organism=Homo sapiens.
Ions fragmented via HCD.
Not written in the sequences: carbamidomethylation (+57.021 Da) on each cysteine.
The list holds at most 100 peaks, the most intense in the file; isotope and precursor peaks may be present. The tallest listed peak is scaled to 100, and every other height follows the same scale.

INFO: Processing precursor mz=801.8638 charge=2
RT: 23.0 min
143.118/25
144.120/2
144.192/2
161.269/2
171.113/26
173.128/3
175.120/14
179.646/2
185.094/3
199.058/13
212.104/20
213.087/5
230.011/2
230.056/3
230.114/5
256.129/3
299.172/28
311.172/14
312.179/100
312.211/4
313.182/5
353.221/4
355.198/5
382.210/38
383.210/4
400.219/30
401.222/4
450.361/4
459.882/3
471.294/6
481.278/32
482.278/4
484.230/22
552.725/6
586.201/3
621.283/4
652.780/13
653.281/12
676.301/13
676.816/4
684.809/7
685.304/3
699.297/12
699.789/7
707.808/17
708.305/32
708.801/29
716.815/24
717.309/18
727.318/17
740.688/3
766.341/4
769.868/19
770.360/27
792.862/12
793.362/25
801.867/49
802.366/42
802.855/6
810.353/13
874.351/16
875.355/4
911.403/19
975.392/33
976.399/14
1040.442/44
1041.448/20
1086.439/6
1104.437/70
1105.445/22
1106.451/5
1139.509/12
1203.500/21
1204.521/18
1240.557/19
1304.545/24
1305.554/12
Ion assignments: 175.120 -> y1; 312.179 -> y2; 484.230 -> y4; 727.318 -> y6; 874.351 -> y7; 975.392 -> y8; 1104.437 -> y9; 552.725 -> y9++; 1203.500 -> y10; 1304.545 -> y11; 652.780 -> y11++; 716.815 -> y12++; 766.341 -> y13++; 171.113 -> b2; 299.172 -> b3; 400.219 -> b4; 810.353 -> y7-CH4SO; 911.403 -> y8-CH4SO; 1040.442 -> y9-CH4SO; 1086.439 -> y9-H2O; 1139.509 -> y10-CH4SO; 1240.557 -> y11-CH4SO; 684.809 -> y12-CH4SO++; 707.808 -> y12-H2O++; 708.305 -> y12-NH3++; 382.210 -> b4-H2O; 481.278 -> b5-H2O; 143.118 -> a2; 769.868 -> precursor-CH4SO++; 792.862 -> precursor-H2O++; 793.362 -> precursor-NH3++; 801.867 -> precursor++; 212.104 -> internal QT-H2O; 230.114 -> internal QT; 144.120 -> a2 isotope; 313.182 -> y2 isotope; 383.210 -> b4-H2O isotope; 401.222 -> b4 isotope; 482.278 -> b5-H2O isotope; 653.281 -> y11++ isotope; 708.801 -> y12-NH3++ isotope; 802.366 -> precursor++ isotope; 875.355 -> y7 isotope; 976.399 -> y8 isotope; 1041.448 -> y9-CH4SO isotope; 1105.445 -> y9 isotope; 1106.451 -> y9 2nd isotope; 1305.554 -> y11 isotope
Assignment: AVQTVETM(+15.99)NEGDHR
Confidence in the match: 99%
Theoretical neutral mass: 1601.7104 Da; Precursor mass error: +1.7 ppm; Explained intensity: 84%; Measured neutral mass: 1601.713 Da; Order not fixed by the main ion series: N9-E10, G11-D12